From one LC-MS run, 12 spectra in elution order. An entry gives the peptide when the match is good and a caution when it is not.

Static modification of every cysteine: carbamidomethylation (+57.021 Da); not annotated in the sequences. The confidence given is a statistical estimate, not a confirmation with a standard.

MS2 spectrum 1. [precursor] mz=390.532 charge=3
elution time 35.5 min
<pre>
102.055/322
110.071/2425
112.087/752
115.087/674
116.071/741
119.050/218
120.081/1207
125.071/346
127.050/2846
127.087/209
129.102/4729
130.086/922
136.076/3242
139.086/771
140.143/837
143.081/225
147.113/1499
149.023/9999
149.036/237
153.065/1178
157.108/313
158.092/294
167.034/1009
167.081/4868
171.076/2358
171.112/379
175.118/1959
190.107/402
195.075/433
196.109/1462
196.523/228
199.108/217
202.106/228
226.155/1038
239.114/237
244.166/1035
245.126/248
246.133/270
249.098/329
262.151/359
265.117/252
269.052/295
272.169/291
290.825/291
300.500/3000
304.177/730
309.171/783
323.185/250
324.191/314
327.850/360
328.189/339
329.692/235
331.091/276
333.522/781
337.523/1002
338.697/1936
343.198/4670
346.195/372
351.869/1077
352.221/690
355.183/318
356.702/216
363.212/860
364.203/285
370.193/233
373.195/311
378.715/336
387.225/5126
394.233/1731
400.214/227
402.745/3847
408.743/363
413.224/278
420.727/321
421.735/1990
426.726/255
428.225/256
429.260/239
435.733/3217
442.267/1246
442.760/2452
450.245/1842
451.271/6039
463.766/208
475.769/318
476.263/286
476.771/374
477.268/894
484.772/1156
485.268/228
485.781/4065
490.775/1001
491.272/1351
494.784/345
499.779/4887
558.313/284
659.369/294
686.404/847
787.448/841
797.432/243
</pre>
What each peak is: 451.271: y7^2+, 129.102: y1-18, 485.781: y8-98^2+, 402.745: y6^2+, 442.760: y7-17^2+, 171.076: b2-98, 394.233: y6-17^2+, 147.113: y1, 442.267: y7-18^2+, 120.081: imm(F), 226.155: y2-18, 244.166: y2, 130.086: y1-17, 686.404: y5-17, 112.087: imm(R-17), 352.221: y5^2+, 269.052: b2
Candidate: TS(+79.97)PTFRRPK (confidence 95%)
Protein match: Large ribosomal subunit protein uL23 (RPL23A, P62750)
Order not fixed by the main ion series: T1-S2, F5-R7

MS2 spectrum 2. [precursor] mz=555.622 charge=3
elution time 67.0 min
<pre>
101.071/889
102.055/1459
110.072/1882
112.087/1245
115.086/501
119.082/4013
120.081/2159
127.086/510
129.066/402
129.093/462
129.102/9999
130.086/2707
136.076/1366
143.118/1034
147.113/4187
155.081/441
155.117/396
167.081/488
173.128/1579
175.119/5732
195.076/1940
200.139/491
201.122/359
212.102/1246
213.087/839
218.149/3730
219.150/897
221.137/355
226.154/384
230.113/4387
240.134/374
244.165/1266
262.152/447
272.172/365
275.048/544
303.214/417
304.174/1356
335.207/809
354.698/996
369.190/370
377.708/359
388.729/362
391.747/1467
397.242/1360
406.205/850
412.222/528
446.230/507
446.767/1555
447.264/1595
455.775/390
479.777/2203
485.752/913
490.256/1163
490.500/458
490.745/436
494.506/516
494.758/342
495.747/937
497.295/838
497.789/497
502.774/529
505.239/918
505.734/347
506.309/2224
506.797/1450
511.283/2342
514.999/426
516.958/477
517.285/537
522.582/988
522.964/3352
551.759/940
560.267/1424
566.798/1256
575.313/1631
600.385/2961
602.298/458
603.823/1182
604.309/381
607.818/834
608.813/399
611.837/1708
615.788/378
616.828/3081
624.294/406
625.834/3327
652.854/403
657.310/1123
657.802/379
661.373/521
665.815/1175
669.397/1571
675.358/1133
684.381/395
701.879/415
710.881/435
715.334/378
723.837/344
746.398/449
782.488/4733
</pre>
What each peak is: 129.102: y1-18, 147.113: y1, 218.149: y2, 522.964: precursor-98^3+, 625.834: b11-98^2+, 130.086: y1-17, 511.283: b9-98^2+, 575.313: b10-98^2+, 102.055: imm(E), 560.267: b9^2+, 304.174: b5-98^2+, 112.087: imm(R-17), 665.815: b11-18^2+, 675.358: y6, 354.698: b6-98^2+, 551.759: b9-17^2+, 495.747: b8^2+, 101.071: a1, 200.139: y2-18, 746.398: y7, 710.881: b13-98^2+, 624.294: b10^2+, 615.788: b10-17^2+, 201.122: y2-17, 221.137: b3^2+
Candidate: QRRPS(+79.97)TIAEQTVAK (confidence 90%); else QRRPST(+79.97)IAEQTVAK (confidence 10%)
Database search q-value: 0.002
Protein match: Serine/threonine-protein kinase SIK2 (SIK2, Q9H0K1)
Order not fixed by the main ion series: Q1-R3, P4-I7, T11-V12

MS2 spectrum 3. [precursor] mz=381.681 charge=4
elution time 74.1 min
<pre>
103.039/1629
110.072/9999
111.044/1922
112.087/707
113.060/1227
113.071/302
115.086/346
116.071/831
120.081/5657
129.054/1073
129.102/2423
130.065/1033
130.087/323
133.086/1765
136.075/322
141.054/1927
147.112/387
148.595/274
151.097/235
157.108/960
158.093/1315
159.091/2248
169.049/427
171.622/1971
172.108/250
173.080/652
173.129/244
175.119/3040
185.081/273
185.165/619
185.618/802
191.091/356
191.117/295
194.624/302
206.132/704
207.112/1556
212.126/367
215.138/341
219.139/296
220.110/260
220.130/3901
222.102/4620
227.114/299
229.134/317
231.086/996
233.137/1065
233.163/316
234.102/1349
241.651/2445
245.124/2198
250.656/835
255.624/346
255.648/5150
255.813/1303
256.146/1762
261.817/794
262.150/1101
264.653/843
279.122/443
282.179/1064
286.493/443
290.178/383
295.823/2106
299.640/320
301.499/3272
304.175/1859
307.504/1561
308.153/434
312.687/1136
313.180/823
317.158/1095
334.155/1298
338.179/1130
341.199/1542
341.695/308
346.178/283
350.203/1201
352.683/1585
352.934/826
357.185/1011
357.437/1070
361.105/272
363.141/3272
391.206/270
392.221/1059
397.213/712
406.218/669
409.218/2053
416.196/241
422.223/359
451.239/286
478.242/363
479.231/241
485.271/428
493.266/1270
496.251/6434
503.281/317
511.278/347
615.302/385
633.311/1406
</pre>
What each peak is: 110.072: imm(H), 496.251: y4, 120.081: imm(F), 255.648: b5-98^2+, 220.130: b4-98^2+, 175.119: y1, 159.091: imm(W), 245.124: y2-17, 409.218: y3, 304.175: b6-98^2+, 633.311: y5, 158.093: y1-17, 262.150: y2, 317.158: y5^2+, 357.437: precursor-98^4+ 13C, 357.185: precursor-98^4+, 157.108: b2^2+, 185.618: b3^2+, 397.213: b7-98^2+, 112.087: imm(R-17), 308.153: y5-18^2+, 615.302: y5-18, 478.242: y4-18, 148.595: b2-17^2+, 391.206: y3-18
Candidate: RRGS(+79.97)APWHSFSR (confidence 99%)
Protein match: Very large A-kinase anchor protein (CRYBG3, Q68DQ2)
Order not fixed by the main ion series: S4-W7

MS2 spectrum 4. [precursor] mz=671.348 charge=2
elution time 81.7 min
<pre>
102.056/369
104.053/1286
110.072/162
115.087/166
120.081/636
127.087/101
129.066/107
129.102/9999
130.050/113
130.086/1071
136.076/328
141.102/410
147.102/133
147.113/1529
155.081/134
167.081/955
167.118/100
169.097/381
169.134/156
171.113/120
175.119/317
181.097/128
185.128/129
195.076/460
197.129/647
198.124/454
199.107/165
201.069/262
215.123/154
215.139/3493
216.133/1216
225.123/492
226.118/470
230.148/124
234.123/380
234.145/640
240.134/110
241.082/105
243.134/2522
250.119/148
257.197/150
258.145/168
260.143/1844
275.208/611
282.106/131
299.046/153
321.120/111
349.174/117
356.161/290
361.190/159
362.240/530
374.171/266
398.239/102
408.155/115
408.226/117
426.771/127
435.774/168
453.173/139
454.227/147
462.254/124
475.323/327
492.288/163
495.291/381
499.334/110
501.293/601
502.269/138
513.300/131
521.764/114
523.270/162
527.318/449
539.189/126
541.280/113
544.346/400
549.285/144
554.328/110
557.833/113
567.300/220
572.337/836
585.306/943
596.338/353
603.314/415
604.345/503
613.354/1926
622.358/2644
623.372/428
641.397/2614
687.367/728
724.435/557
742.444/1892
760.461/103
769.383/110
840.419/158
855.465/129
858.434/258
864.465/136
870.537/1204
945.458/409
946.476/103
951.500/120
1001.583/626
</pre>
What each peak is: 129.102: y1-18, 215.139: a2, 622.358: precursor-98^2+, 641.397: y6-98, 243.134: b2, 742.444: y7-98, 260.143: MK internal, 147.113: y1, 104.053: imm(M), 216.133: SK internal, 870.537: y8-98, 130.086: y1-17, 585.306: b5-18, 1001.583: y9-98, 275.208: y2, 501.293: y9-98^2+, 362.240: y3, 225.123: b2-18, 198.124: SK-18 internal, 603.314: b5, 544.346: y5-98, 102.056: a1, 475.323: y4, 356.161: b3-18, 374.171: b3, 435.774: y8-98^2+, 199.107: TP internal, 361.190: y6-18^2+, 840.419: y7, 257.197: y2-18, 502.269: b4, 181.097: TP-18 internal, 230.148: KT internal, 171.113: TP-28 internal, 951.500: y8-17, 557.833: y10-98^2+, 541.280: y9-18^2+, 769.383: b7-98
Candidate: ELMKTPS(+79.97)ISKK (confidence 98%)
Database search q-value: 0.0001
Protein match: Rho GTPase-activating protein 45 (ARHGAP45, Q92619)
Order not fixed by the main ion series: E1-L2, P6-S7

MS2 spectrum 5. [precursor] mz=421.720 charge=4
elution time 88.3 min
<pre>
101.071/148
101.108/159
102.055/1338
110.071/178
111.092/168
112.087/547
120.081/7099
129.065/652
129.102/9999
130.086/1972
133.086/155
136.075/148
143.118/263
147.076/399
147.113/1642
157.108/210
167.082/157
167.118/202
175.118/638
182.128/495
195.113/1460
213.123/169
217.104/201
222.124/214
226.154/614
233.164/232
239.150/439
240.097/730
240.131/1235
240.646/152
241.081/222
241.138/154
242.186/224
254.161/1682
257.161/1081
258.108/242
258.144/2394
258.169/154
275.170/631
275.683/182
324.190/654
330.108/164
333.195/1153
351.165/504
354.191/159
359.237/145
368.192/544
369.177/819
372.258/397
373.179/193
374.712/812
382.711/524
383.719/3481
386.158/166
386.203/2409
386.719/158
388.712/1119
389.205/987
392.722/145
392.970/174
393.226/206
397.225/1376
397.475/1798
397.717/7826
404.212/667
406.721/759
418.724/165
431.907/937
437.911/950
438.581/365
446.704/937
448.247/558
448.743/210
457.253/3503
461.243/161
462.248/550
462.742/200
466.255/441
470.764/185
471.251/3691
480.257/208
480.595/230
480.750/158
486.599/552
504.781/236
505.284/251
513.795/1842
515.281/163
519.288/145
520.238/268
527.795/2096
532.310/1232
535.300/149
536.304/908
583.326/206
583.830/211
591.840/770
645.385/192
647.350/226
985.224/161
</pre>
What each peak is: 129.102: y1-18, 397.717: b7-98^2+, 120.081: imm(F), 471.251: b8-98^2+, 386.203: y3-18, 258.144: y2-17, 527.795: b9-98^2+, 130.086: y1-17, 397.475: precursor-98^4+ 13C, 254.161: b2, 147.113: y1, 397.225: precursor-98^4+, 102.055: imm(E), 532.310: y4, 333.195: b6-98^2+, 257.161: y2-18, 446.704: b7^2+, 591.840: b10-98^2+, 240.097: EQ-18 internal, 404.212: y3, 275.170: y2, 112.087: imm(R-17), 520.238: b8^2+, 258.108: EQ internal, 242.186: LK internal, 373.179: b6-18^2+, 645.385: y5, 515.281: y4-17, 101.108: imm(K), 101.071: imm(Q)
Candidate: RPSRVS(+79.97)EFLKEQK (confidence 65%); else RPS(+79.97)RVSEFLKEQK (confidence 35%)
Protein match: G protein-regulated inducer of neurite outgrowth 3 (GPRIN3, Q6ZVF9)

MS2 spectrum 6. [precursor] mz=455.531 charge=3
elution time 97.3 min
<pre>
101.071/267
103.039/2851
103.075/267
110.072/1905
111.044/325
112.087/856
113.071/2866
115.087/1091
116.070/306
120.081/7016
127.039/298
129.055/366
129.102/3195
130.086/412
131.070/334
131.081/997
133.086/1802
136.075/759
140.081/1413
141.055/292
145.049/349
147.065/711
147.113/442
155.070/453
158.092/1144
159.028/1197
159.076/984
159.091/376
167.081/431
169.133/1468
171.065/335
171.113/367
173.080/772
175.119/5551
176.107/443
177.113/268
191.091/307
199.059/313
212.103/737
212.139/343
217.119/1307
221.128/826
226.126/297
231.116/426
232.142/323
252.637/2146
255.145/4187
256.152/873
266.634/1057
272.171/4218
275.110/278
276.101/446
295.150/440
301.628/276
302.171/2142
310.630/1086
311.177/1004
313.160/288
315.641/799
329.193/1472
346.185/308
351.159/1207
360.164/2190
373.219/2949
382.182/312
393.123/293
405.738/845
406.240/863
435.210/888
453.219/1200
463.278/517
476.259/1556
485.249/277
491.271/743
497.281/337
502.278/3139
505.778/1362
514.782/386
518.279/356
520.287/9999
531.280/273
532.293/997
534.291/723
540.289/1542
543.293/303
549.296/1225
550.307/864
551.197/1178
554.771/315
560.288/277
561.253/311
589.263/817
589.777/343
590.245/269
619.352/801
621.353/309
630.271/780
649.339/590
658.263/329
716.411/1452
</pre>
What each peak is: 520.287: y4, 120.081: imm(F), 175.119: y1, 272.171: y2, 255.145: y2-17, 502.278: y4-18, 373.219: y3, 716.411: y6, 551.197: b5-98, 158.092: y1-17, 131.081: a2, 159.076: b2, 112.087: imm(R-17), 619.352: y5, 276.101: b5-98^2+, 554.771: y9-98^2+
Candidate: ASS(+79.97)RS(+79.97)PVFTPR (confidence 85%); else AS(+79.97)SRS(+79.97)PVFTPR (confidence 10%)
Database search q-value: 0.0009
Protein match: Isoform 3 of Guanine nucleotide exchange factor VAV2 (VAV2, P52735-3)
Order not fixed by the main ion series: A1-S2, S3-S5

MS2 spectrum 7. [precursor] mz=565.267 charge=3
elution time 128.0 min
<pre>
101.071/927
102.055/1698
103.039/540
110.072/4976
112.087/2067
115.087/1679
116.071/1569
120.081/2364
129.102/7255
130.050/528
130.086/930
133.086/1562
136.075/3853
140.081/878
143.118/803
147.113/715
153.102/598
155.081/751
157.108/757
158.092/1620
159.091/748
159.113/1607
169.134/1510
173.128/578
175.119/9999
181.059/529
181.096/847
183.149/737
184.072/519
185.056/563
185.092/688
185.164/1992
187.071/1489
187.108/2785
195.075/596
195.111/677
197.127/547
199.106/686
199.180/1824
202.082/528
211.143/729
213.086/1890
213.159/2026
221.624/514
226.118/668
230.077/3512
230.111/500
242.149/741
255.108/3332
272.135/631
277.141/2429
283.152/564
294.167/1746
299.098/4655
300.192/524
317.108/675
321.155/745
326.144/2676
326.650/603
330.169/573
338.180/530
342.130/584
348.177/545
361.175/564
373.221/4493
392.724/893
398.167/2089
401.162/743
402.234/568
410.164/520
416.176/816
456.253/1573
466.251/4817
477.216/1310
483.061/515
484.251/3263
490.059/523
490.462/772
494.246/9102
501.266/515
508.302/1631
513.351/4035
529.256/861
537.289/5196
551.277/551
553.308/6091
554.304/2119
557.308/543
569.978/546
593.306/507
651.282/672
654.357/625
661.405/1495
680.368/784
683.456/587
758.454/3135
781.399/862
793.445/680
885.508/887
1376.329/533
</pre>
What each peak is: 175.119: y1, 553.308: y5-98, 299.098: b3-18, 373.221: y3, 230.077: b2, 326.144: y5^2+, 398.167: b4-18, 112.087: imm(R-17), 158.092: y1-17, 456.253: y4-98, 101.071: imm(Q), 529.256: b5, 416.176: b4, 157.108: y1-18, 317.108: b3, 651.282: y5, 654.357: y6-98, 202.082: a2, 300.192: SVI internal, 501.266: a5
Candidate: NDSVIVADQTPT(+79.97)PTR (confidence 99%)
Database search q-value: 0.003
Protein match: Cyclic AMP-dependent transcription factor ATF-2 (ATF2, P15336)
Order not fixed by the main ion series: N1-D2, V6-T10, P11-T12, P13-T14

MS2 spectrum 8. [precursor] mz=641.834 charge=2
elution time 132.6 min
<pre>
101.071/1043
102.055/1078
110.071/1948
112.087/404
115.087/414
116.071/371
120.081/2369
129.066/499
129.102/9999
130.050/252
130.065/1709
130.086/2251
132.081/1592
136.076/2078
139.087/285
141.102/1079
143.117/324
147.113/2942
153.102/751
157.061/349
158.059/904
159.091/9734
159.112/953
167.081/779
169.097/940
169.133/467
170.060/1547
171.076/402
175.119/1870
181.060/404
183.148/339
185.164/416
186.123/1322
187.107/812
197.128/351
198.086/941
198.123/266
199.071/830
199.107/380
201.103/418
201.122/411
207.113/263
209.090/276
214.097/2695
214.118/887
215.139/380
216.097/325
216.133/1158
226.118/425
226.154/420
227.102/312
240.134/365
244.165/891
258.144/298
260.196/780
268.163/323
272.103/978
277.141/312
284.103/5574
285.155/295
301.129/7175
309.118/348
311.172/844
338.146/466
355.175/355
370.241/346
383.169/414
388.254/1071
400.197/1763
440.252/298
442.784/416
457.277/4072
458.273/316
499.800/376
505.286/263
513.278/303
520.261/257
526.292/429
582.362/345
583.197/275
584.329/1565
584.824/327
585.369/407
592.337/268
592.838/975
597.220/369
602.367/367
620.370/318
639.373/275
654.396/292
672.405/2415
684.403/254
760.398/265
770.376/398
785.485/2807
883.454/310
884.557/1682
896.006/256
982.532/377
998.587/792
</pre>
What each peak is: 129.102: y1-18, 159.091: imm(W), 301.129: b2, 284.103: b2-17, 457.277: y4-98, 147.113: y1, 785.485: y7-98, 672.405: y6-98, 130.086: y1-17, 400.197: b3, 884.557: y8-98, 186.123: NV-28 internal, 216.133: SK internal, 388.254: y3, 101.071: imm(Q), 592.838: precursor-98^2+, 214.118: NV internal, 998.587: y9-98, 260.196: y2, 442.784: y8-98^2+, 383.169: b3-17, 201.122: IS internal, 585.369: y5-98, 770.376: y6, 982.532: y8, 499.800: y9-98^2+, 370.241: y3-18, 883.454: y7, 513.278: b4, 198.123: SK-18 internal
Candidate: WNVISKS(+79.97)QLK (confidence 98%)
Protein match: Asparagine--tRNA ligase, cytoplasmic (NARS1, O43776)
Order not fixed by the main ion series: W1-N2, S5-S7

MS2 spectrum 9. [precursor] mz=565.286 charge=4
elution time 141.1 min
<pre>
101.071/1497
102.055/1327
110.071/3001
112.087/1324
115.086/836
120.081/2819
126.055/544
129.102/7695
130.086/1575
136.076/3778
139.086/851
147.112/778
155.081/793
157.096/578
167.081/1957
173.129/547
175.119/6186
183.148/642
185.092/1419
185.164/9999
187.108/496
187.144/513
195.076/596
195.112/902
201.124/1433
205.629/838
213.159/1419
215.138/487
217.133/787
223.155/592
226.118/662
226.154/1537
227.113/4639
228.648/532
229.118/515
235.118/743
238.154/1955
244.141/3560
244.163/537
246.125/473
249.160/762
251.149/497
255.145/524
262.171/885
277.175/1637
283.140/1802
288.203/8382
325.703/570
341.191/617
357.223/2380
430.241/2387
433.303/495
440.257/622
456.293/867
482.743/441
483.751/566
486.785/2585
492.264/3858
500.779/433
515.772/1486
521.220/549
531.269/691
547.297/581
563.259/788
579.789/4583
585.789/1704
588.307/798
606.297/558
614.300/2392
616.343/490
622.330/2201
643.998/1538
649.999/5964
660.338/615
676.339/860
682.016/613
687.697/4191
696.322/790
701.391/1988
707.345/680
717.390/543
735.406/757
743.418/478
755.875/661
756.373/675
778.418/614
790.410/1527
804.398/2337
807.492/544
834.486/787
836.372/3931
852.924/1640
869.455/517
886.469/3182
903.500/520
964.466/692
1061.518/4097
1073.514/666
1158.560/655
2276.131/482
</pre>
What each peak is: 185.164: a2, 175.119: y1, 579.789: y9^2+, 1061.518: y8, 836.372: y6, 614.300: y10-98^2+, 357.223: ISR internal, 804.398: y14-98^2+, 852.924: y15-98^2+, 277.175: b5^2+, 101.071: imm(Q), 213.159: b2, 102.055: imm(E), 112.087: imm(R-17), 456.293: b4, 676.339: y5, 563.259: y4, 834.486: b8, 964.466: y7, 531.269: y8^2+, 707.345: y12-98^2+, 756.373: y13-98^2+ 13C, 755.875: y13-98^2+, 1158.560: y9, 341.191: SRP internal, 325.703: b6^2+, 228.648: b4^2+, 482.743: y7^2+
Candidate: VISRPPPSVS(+79.97)PPKCIQMER (confidence 99%)
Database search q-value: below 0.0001
Protein match: Lysine-specific demethylase 2B (KDM2B, Q8NHM5)
Order not fixed by the main ion series: V1-I2, S3-R4, P7-S8, V9-S10, Q16-E18

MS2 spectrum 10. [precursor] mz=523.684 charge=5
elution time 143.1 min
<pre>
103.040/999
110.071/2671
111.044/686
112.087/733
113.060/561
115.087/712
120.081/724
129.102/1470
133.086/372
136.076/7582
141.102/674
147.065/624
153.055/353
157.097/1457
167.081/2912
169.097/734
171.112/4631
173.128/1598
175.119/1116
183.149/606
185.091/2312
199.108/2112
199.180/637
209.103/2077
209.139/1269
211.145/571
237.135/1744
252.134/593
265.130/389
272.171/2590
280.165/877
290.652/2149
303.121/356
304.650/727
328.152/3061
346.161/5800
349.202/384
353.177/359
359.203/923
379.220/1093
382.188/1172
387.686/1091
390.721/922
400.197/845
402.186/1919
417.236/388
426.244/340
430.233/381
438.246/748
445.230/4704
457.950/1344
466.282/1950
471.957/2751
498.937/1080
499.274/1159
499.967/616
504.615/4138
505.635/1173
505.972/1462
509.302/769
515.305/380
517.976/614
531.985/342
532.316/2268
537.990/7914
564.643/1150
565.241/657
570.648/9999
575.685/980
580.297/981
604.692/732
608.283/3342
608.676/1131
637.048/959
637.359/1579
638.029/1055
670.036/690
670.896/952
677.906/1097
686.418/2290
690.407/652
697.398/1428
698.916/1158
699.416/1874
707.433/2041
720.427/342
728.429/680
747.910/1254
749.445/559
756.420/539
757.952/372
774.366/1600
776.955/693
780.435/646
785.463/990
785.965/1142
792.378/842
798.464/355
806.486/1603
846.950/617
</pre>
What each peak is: 570.648: y14^3+, 136.076: imm(Y), 346.161: b3, 445.230: b4, 171.112: PT-28 internal, 504.615: y12^3+, 328.152: b3-18, 167.081: PS-18 internal, 110.071: imm(H), 272.171: y2, 185.091: PS internal, 199.108: PT internal, 209.103: b2, 707.433: y12-98^2+, 237.135: HV internal, 806.486: y14-98^2+, 774.366: b7-18, 637.359: y16^3+, 157.097: PS-28 internal, 209.139: HV-28 internal, 747.910: y12-17^2+, 175.119: y1, 387.686: b7-18^2+, 400.197: HVY internal, 792.378: b7, 438.246: y4-98, 112.087: imm(R-17), 304.650: b5^2+, 846.950: y14-17^2+, 183.149: LP-28 internal, 211.145: LP internal, 756.420: y12^2+, 417.236: a4, 757.952: y13-98^2+, 353.177: b6^2+
Candidate: AHHVYPSLPTPLLRPSRRPS(+79.97)PR (confidence 55%); else AHHVYPSLPTPLLRPS(+79.97)RRPSPR (confidence 40%)
Protein match: Nuclear envelope pore membrane protein POM 121 (POM121, Q96HA1)

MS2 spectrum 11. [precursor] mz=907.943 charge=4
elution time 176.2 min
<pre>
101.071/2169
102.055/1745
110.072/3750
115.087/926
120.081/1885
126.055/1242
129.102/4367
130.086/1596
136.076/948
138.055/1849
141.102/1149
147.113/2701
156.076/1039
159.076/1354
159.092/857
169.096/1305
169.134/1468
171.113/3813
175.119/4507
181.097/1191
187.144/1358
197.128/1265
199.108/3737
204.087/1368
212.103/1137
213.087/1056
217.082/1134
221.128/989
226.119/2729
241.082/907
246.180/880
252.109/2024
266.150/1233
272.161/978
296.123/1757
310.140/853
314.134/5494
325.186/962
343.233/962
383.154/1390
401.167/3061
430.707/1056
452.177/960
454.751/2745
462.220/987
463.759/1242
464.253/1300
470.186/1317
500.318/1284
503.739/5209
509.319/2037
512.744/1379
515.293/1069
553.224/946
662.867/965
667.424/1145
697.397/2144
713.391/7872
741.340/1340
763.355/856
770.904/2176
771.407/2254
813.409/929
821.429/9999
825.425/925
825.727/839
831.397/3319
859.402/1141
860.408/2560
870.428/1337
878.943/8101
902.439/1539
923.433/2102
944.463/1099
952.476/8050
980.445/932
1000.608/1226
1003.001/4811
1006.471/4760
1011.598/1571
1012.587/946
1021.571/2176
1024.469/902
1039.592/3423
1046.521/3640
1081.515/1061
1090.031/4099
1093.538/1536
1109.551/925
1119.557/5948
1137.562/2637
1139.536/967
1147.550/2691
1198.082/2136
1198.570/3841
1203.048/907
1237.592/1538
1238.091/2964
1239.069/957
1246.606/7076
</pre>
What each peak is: 821.429: y14^2+, 878.943: y15^2+, 952.476: y16^2+, 713.391: y12^2+, 1246.606: y22^2+, 1119.557: b10-18, 314.134: PTD internal, 503.739: b9-18^2+, 1003.001: y17^2+, 1006.471: b9-18, 175.119: y1, 1090.031: y19^2+, 171.113: GL internal, 199.108: PT internal, 1046.521: y18^2+, 1039.592: b10-98, 831.397: y22^3+, 401.167: PTDS internal, 1238.091: y22-17^2+, 1147.550: y20^2+, 1137.562: b10, 771.407: y13^2+ 13C, 770.904: y13^2+, 101.071: imm(Q), 697.397: b7-98, 923.433: b8, 509.319: y9^2+, 120.081: imm(F), 296.123: PTD-18 internal, 1237.592: y22-18^2+, 169.134: PV-28 internal, 512.744: b9^2+, 159.076: b2, 870.428: y15-17^2+, 197.128: PV internal, 463.759: b9-98^2+, 1000.608: y9-17, 181.097: PT-18 internal, 667.424: y6, 217.082: TD internal, 515.293: b5, 1081.515: y19-17^2+, 462.220: b8^2+, 272.161: b3, 662.867: y11^2+
Candidate: TGLSRS(+79.97)LQTLPTDSSTFDTDTFCPPRPKPVAR (confidence 90%); else TGLS(+79.97)RSLQTLPTDSSTFDTDTFCPPRPKPVAR (confidence 10%)
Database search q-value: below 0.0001
Protein match: Mitochondrial dynamics protein MIEF1 (MIEF1, Q9NQG6)
Order not fixed by the main ion series: T1-G2, S4-R5, S6-Q8, P11-T12, F22-C23, P24-R26, P27-A31

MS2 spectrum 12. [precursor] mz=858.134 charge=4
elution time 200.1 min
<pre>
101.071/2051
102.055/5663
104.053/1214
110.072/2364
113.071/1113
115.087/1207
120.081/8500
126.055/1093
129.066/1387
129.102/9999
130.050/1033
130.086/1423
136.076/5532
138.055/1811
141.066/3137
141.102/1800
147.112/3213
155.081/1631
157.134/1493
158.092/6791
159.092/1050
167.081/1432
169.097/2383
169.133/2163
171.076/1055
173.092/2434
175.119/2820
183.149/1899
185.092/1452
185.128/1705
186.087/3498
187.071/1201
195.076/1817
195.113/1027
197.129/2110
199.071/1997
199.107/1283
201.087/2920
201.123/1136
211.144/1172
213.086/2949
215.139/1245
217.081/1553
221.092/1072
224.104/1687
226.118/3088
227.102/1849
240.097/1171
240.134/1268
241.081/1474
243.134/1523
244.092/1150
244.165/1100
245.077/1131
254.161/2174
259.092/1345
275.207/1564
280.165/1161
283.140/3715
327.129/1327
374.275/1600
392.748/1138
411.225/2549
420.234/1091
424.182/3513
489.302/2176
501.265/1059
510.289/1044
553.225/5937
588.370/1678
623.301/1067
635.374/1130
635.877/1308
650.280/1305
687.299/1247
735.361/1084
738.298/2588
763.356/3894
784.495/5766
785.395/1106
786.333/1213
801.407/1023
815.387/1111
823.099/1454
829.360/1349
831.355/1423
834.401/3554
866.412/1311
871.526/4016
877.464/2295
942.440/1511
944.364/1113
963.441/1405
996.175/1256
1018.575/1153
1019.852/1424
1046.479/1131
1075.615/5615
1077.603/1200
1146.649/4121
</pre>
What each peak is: 129.102: y1-18, 120.081: imm(F), 158.092: a2, 553.225: PPGGDE internal, 784.495: y7, 102.055: imm(E), 1075.615: y10, 1146.649: y11, 871.526: y8, 283.140: b3, 424.182: PPGGD internal, 186.087: b2, 147.112: y1, 738.298: b8, 411.225: EPLA internal, 489.302: y4, 588.370: y5, 374.275: y3, 275.207: y2, 130.086: y1-17, 327.129: PGGD internal, 392.748: y7^2+, 510.289: PVVDV internal
Candidate: NAPPGGDEPLAETES(+79.97)ES(+79.97)EAELAGFSPVVDVKK (confidence 40%); else NAPPGGDEPLAET(+79.97)ESES(+79.97)EAELAGFSPVVDVKK (confidence 25%); else NAPPGGDEPLAET(+79.97)ES(+79.97)ESEAELAGFSPVVDVKK (confidence 25%)
Protein match: Reticulophagy regulator 2 (RETREG2, Q8NC44)

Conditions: Organism of origin: Homo sapiens. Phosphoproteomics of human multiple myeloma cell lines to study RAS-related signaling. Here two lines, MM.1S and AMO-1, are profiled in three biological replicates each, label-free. Peptides were generated by digestion with trypsin. These are HCD spectra acquired on Q Exactive Plus.